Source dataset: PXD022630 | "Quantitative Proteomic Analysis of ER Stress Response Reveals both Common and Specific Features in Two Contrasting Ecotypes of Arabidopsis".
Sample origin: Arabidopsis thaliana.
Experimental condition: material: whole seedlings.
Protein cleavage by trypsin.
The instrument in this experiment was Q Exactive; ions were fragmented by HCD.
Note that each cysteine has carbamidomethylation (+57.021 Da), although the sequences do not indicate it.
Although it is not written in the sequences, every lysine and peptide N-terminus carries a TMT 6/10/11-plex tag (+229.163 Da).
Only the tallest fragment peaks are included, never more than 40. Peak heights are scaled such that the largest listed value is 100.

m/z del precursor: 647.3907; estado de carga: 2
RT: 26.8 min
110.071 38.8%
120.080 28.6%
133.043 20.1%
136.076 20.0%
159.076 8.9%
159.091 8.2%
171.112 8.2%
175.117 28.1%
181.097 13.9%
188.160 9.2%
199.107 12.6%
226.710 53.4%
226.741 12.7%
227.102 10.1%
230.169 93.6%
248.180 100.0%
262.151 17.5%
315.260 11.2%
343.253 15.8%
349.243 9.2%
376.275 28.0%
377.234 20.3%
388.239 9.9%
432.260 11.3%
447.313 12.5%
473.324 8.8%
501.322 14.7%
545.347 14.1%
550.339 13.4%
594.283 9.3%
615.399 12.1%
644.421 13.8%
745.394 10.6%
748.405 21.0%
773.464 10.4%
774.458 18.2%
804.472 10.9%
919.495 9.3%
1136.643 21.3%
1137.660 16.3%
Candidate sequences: {"FIEEVAK": "95%"}
Mods: only the fixed ones
Molecular formula: C55[13C]8H102N10[15N]2O16
Mass error: -6.0 ppm
Matched intensity: 28%
Backbone bonds with an ion: 5 of 6
Observed mass: 1292.767 Da
Fragment matches:
120.080: immonium F
230.169: tag ion
349.243: a1
376.275: y1
377.234: b1
447.313: y2
748.405: b4
804.472: y5